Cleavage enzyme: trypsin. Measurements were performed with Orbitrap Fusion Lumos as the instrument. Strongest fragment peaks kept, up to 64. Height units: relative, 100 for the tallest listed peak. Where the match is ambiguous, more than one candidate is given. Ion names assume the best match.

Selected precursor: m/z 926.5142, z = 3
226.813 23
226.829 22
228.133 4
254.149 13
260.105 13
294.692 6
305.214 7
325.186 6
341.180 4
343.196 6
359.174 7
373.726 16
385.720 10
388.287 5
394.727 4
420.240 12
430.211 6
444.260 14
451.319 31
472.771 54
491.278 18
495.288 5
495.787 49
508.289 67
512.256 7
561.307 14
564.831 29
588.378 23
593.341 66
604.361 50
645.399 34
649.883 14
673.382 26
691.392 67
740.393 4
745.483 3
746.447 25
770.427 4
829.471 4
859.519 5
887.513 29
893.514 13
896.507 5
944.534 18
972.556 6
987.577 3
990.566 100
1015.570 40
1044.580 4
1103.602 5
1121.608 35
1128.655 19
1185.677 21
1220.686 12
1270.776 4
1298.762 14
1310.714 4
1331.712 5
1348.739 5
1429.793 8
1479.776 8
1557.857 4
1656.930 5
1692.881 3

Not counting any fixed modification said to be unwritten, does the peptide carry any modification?
Yes, it bears a TMTpro tag on the N-terminus and a TMTpro tag on K21.

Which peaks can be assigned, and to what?
y1+ +K[+304.2071] (451.319) | y2+ +H (588.378) | y2++ (294.692) | y3+ +G (645.399) | y4+ +T (746.447) | y4++ (373.726) | y5+ +F (893.514) | y6+ +P (990.566) | y6++ (495.787) | y7+ +M (1121.608) | y7++ (561.307) | y8+ +V (1220.686) | y9+ +Q (1348.739) | y10+ +M (1479.776) | y10++ (740.393) | b1+ +[+304.2071]-D (420.240) | b2+ +A (491.278) | b3+ +I (604.361) | b4+ +S (691.392) | b6+ +PV (887.513) | b7+ +G (944.534) | b8+ +A (1015.570) | b9+ +L (1128.655) | b10+ +G (1185.677) | b11+ +L (1298.762) | b12+ +M (1429.793) | b13+ +Q (1557.857) | b14+ +V (1656.930) | y6-H2O+ (972.556) | y7-H2O+ (1103.602) | y9-NH3+ (1331.712) | b4-H2O+ (673.382) | a6+ (859.519) | a8+ (987.577) | int(QV) (228.133) | int(PVG) (254.149) | int(MQ) (260.105) | int(PVGA) (325.186) | int(SPVG) (341.180) | int(MQV) (359.174) | int(GLMQ) (430.211) | int(PVGALG) (495.288) | cleaved tag (305.214)

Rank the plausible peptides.
[+304.2071]-DAISPVGALGLMQVMPFTGHK[+304.2071]
Reliability: 0.99